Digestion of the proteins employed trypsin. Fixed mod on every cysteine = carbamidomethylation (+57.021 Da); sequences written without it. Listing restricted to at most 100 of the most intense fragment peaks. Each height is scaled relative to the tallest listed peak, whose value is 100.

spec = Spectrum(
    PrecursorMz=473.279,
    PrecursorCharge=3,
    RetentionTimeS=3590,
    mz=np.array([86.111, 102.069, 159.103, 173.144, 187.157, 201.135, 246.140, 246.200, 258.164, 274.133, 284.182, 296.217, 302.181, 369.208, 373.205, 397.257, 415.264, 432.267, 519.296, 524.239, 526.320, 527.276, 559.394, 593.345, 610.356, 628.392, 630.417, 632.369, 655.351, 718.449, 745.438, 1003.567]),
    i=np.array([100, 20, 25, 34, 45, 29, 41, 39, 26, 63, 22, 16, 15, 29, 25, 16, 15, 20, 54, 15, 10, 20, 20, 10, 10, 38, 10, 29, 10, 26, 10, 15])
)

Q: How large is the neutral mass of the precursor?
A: By the relation M = (m/z − 1.00728) × 3, M is 1416.815 Da.

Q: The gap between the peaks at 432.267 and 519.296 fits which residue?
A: The interval measures 87.029 and matches serine (S), residue mass 87.032.

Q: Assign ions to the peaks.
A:
432.27	y3+ +WVK
519.30	y4+ +S
632.37	y5+ +I
745.44	y6+ +L
1003.57	y8+ +EE
302.18	b3+ +TLS
415.26	b4+ +L
593.35	y10-H2O++
397.26	b4-H2O+
655.35	b6-H2O+

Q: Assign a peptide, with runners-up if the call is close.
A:
* TLSLEELISWVK, 99%

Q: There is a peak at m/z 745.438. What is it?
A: mz=745.438; ion=y6+; description=the last 6 residues (LISWVK), charge 1+